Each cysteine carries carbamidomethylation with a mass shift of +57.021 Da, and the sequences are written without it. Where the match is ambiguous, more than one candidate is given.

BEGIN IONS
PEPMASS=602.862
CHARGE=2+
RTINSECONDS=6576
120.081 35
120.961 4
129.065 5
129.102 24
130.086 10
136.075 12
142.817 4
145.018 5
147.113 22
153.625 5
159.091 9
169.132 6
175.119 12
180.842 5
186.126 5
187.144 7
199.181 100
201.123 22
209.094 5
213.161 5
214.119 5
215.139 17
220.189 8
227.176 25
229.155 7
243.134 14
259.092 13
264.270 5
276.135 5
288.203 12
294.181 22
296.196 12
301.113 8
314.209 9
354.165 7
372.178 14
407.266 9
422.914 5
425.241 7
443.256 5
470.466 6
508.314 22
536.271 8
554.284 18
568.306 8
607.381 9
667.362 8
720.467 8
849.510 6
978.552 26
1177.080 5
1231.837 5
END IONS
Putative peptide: LIEEIVTIFK, near certain, 99%
Formula: C58H97N11O16 | Calculated monoisotopic mass: 1203.7115 Da | Precursor neutral mass: 1203.709 Da | Stretches of unproven order: none
Peaks accounted for: 120.081 = Imm-F, 129.102 = y1-H2O, 130.086 = y1-NH3, 147.113 = y1, 187.144 = internal TI-CO, 199.181 = a2, 201.123 = internal VT, 213.161 = internal IV, 215.139 = internal TI, 227.176 = b2, 243.134 = internal IE, 259.092 = internal EE, 294.181 = y2, 296.196 = internal IVT-H2O, 314.209 = internal IVT, 354.165 = internal IEE-H2O, 372.178 = internal IEE, 407.266 = y3, 508.314 = y4, 607.381 = y5, 720.467 = y6, 849.510 = y7, 978.552 = y8

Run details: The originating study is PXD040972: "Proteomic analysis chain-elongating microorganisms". Cell pellets lysed by bead beating in TEAB/NaDOC/B-PER, TCA precipitation, reduction, alkylation, trypsin digestion, HLB SPE; nanoLC C18 (EASY-nLC 1200) with Q Exactive Plus Orbitrap, DDA top 10, label-free quantification. Proteolytic enzyme: trypsin. Acquired with HCD fragmentation.